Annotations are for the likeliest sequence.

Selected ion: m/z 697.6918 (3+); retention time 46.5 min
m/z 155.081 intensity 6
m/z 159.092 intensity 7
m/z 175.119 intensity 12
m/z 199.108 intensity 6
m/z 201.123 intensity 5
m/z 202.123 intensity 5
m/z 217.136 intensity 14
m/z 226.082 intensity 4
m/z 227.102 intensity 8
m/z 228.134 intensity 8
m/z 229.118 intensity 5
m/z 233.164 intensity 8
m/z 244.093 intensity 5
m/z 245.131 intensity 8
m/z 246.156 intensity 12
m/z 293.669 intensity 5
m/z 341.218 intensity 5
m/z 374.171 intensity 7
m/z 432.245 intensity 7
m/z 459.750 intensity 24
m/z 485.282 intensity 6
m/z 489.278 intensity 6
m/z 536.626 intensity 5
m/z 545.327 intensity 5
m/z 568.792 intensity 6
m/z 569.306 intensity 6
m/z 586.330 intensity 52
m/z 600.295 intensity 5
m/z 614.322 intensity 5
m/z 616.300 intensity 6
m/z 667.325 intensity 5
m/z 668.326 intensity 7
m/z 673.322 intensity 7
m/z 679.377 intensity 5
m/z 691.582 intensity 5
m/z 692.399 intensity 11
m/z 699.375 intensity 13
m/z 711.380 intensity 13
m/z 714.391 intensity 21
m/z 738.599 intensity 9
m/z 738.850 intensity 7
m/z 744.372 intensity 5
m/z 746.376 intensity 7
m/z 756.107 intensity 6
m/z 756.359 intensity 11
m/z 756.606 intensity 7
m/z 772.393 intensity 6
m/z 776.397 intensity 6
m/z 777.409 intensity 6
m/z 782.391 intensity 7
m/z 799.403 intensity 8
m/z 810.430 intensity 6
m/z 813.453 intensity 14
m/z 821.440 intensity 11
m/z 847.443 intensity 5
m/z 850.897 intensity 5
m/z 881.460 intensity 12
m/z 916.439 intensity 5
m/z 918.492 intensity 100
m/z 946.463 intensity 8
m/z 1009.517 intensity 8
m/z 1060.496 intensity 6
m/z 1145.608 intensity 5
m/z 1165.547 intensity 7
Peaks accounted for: a2 217.136, b2 245.131, internal PEF 374.171, y4 432.245, y8 2+ 459.750, y5 545.327, internal PEFIE 616.300, internal PEFIEG 673.322, y6 692.399, b8-H2O 799.403, y7 821.440, y8 918.492, b9 946.463, b10 1060.496, y10 1145.608
Candidate sequences:
1) MLSEIGSVENIPEFIEGVK: 0.90
PTMs: none | Formula: C93H151N21O31S | Calculated mass: 2090.0606 Da | Backbone bonds with an ion: 8 of 18 | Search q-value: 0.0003 | Observed mass: 2090.054 Da | Residues the ladder does not order: M1-L2, S3-E9, E16-K19

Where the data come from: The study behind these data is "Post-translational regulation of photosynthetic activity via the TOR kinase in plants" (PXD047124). The sample was prepared from Nicotiana benthamiana. Experimental condition: material: leaf; treatment: vehicle (DMSO). Digestion of the proteins employed trypsin. How were the spectra acquired? On Q Exactive, using HCD.